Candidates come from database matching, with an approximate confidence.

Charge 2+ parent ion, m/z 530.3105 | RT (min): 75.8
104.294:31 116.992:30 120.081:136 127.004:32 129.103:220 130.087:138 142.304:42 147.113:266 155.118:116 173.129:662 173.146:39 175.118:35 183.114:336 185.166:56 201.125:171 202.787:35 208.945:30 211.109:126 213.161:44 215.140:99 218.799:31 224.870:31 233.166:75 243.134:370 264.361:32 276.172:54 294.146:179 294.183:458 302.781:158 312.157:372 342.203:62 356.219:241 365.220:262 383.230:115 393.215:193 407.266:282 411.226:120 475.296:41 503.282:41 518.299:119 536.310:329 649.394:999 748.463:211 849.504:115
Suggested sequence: (-17.03)-QVTVLELFK
Confidence: high
Modified residues: cyclisation to pyroglutamate on the N-terminus
Monoisotopic mass: 1058.6012 Da
Precursor mass error: +4.9 ppm
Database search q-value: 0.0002
Protein match: Solute carrier family 2, facilitated glucose transporter member 3 (Slc2a3, Q07647)
Species: Rattus norvegicus
Peak identities: {"649.394": "y5", "173.129": "int(VT-CO)", "294.183": "y2", "312.157": "b3", "243.134": "int(LE)", "183.114": "a2", "536.310": "y4", "407.266": "y3", "147.113": "y1", "356.219": "int(LEL)", "129.103": "y1-H2O", "748.463": "y6", "393.215": "b4-H2O", "294.146": "b3-H2O", "201.125": "int(VT)", "130.087": "y1-NH3", "120.081": "F immonium", "211.109": "b2", "411.226": "b4", "518.299": "y4-H2O", "383.230": "a4", "849.504": "y7", "215.140": "int(LE-CO)", "342.203": "int(VLE)", "185.166": "int(VL-CO)", "276.172": "y2-H2O", "213.161": "int(VL)"}

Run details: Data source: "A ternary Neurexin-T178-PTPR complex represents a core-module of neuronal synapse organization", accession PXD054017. Organisms in this study: Mus musculus and Rattus norvegicus. Digested with trypsin. Which fragmentation method? HCD.